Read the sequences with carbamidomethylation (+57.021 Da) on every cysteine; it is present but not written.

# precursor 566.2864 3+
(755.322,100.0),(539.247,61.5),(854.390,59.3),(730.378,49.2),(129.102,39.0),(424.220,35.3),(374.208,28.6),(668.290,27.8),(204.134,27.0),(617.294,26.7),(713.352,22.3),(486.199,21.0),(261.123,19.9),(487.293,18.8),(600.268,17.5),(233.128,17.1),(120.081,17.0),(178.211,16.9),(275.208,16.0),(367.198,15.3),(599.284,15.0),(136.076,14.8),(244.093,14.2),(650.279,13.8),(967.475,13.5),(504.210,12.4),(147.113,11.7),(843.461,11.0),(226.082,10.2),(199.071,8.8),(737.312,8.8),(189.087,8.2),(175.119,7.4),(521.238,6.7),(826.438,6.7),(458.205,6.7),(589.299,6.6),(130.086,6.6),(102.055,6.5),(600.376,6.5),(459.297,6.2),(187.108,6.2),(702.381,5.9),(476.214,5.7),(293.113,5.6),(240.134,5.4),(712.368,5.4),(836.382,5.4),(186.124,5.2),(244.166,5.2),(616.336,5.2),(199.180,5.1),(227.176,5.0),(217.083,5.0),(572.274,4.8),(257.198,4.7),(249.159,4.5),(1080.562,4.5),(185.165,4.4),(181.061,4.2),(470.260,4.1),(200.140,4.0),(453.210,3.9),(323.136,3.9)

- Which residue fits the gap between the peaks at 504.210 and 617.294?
  Difference 113.084, in line with leucine or isoleucine (L/I) (residue mass 113.084).

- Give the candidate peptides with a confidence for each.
  ENPYLLIVSEN(deam)GYGK
Assignment confidence: secure
Other candidates: none in contention

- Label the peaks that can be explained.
  102.06 is a1 | 129.10 is y1-H2O | 130.09 is y1-NH3 | 136.08 is imm. Y | 147.11 is y1 | 186.12 is y2-H2O | 187.11 is y2-NH3 | 189.09 is internal SE-CO | 199.07 is internal SE-H2O | 199.18 is internal LL-CO | 204.13 is y2 | 217.08 is internal SE | 226.08 is b2-H2O | 227.18 is internal LL | 233.13 is internal PY-CO | 244.09 is b2 | 261.12 is internal PY | 323.14 is b3-H2O | 367.20 is y3 | 374.21 is internal PYL | 424.22 is y4 | 476.21 is a4 | 486.20 is b4-H2O | 487.29 is internal PYLL | 504.21 is b4 | 539.25 is y5 | 589.30 is a5 | 599.28 is b5-H2O | 600.27 is b5-NH3 | 600.38 is internal PYLLI | 617.29 is b5 | 650.28 is y6-H2O | 668.29 is y6 | 702.38 is a6 | 712.37 is b6-H2O | 713.35 is b6-NH3 | 730.38 is b6 | 737.31 is y7-H2O | 755.32 is y7 | 826.44 is b7-NH3 | 836.38 is y8-H2O | 843.46 is b7 | 854.39 is y8 | 967.48 is y9 | 1080.56 is y10

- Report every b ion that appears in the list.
  b2, b4, b5, b6 and b7.

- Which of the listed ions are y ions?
  y1, y2, y3, y4, y5, y6, y7, y8, y9 and y10.